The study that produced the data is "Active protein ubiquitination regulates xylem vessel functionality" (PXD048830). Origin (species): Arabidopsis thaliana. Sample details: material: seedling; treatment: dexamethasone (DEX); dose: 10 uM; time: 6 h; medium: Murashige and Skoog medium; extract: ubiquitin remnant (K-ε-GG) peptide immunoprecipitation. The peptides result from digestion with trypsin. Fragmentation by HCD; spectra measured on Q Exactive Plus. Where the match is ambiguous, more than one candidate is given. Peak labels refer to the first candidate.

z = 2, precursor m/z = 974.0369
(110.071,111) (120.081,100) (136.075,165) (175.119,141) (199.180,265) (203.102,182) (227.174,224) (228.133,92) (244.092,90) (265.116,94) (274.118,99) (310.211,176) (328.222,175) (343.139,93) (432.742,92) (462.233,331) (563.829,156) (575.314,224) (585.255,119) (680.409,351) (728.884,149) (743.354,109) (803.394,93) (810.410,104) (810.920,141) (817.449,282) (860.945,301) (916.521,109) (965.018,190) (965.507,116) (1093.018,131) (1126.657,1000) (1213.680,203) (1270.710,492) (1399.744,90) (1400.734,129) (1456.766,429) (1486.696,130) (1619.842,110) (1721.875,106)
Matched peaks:
175.119 y(1)+ +R
462.233 y(4)+ +SAE
575.314 y(5)+ +I
817.449 y(6)+ +K(gg)
916.521 y(7)+ +V
1126.657 y(9)+ +PL
563.829 y(9)++
1213.680 y(10)+ +S
1270.710 y(11)+ +G
1399.744 y(12)+ +E
1456.766 y(13)+ +G
728.884 y(13)++
1619.842 y(14)+ +Y
810.410 y(14)++
860.945 y(15)++ +T
227.174 b(2)+ +LI
328.222 b(3)+ +T
310.211 b(3)-H2O+
803.394 b(8)-H2O+
199.180 a(2)+
965.018 p-H2O++
965.507 p-NH3++
244.092 int. GEG
265.116 int. TY
136.075 immonium Y
Hits:
- LITYGEGSPLVK(gg)ISAER, probability 0.90
PTMs: a diglycine remnant of ubiquitin on K12
Monoisotopic mass: 1946.0473 Da
Precursor error: +6.1 ppm
Matched intensity: 74%
Backbone bonds with an ion: 12 of 16
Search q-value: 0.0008
Measured neutral mass: 1946.059 Da